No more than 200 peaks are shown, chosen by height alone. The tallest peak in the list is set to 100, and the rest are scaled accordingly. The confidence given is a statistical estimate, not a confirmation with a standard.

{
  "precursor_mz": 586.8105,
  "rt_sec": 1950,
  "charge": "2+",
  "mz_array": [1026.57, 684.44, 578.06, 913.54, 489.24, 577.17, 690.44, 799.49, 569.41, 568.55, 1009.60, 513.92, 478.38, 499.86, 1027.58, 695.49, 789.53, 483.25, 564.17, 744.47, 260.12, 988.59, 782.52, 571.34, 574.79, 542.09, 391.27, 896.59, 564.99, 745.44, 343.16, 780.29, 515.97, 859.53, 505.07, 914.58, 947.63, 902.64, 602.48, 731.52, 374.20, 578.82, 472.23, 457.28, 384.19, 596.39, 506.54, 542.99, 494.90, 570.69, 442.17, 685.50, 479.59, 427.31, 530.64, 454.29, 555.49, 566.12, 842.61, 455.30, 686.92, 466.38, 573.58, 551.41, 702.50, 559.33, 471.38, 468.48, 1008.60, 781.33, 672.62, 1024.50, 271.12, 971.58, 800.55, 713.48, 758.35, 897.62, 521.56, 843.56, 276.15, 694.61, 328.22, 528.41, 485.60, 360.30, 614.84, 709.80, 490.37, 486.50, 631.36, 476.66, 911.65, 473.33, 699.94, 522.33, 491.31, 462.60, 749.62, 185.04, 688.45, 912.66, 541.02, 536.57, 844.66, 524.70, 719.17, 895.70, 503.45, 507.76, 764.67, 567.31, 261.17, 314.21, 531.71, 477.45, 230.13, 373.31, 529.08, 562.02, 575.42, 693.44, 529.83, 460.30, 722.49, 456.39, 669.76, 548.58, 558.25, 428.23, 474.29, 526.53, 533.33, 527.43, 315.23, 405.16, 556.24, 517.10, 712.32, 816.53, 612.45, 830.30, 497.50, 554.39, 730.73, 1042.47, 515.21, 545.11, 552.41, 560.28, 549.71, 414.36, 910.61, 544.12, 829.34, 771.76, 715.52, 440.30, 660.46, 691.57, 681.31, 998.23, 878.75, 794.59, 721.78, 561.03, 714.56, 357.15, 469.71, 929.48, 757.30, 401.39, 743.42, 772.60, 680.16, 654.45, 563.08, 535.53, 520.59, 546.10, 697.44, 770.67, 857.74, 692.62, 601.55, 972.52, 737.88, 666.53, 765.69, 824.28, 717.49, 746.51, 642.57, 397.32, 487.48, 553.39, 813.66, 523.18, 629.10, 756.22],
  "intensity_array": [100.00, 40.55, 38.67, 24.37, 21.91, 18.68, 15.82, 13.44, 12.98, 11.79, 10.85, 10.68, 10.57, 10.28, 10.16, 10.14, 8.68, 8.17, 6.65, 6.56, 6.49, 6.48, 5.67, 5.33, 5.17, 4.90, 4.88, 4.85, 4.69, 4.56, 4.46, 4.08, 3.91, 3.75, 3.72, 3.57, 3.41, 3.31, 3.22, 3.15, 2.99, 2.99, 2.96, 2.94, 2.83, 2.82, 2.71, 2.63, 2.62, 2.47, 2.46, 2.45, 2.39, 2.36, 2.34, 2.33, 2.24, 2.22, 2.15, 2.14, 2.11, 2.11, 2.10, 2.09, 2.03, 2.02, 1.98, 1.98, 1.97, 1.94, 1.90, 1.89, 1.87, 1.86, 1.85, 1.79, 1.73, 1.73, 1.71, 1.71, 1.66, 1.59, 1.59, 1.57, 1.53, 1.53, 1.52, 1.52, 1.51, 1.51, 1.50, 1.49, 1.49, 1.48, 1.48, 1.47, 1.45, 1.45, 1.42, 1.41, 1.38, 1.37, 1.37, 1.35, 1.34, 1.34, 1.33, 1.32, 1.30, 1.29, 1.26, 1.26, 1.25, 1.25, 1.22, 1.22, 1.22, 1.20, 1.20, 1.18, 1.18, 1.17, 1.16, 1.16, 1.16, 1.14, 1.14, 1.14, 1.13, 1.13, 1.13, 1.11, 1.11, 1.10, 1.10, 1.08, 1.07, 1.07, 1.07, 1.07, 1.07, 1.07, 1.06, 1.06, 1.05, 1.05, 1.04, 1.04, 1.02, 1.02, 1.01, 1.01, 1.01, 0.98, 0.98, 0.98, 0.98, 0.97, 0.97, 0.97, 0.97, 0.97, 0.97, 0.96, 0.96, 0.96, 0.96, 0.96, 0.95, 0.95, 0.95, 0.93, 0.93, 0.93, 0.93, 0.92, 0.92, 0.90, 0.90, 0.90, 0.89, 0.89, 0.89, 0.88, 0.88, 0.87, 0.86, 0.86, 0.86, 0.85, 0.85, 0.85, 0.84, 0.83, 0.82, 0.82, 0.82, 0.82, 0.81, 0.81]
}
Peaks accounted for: 260.12 [y2], 374.20 [y3], 472.23 [y4-NH3], 489.24 [y4], 490.37 [y4 isotope], 513.92 [b9++], 571.34 [b5], 578.06 [parent-H2O++], 602.48 [y5], 684.44 [b6], 685.50 [b6 isotope], 731.52 [y6], 782.52 [b7-NH3], 799.49 [b7], 800.55 [b7 isotope], 859.53 [y7], 913.54 [b8], 914.58 [b8 isotope], 988.59 [y8], 1009.60 [b9-NH3], 1026.57 [b9], 1027.58 [b9 isotope]
Peptide matches:
1. ALEKEIDNIQ (prob. 0.99)
PTMs: none
Theoretical neutral mass: 1171.6085 Da
Explained intensity: 45%
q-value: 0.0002
Order not shown by the fragments: A1-L2

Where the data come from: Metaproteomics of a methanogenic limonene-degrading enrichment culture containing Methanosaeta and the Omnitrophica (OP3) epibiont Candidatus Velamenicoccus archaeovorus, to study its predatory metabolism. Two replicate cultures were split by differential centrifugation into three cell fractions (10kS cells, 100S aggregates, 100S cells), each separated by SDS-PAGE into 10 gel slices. Conditions of this sample: run type: fraction series; organism: Methanosaeta and Candidatus Velamenicoccus archaeovorus (enrichment culture); material: cells; medium: methanogenic medium with limonene as carbon source; extract: 10 000 S pellet (10kS cells); fraction: gel slice 02. Proteins were cut into peptides with trypsin. The fragmentation method was CID, and the measurements were made on LTQ Orbitrap Velos. Fragment masses are of low resolution, good to about 0.5 m/z.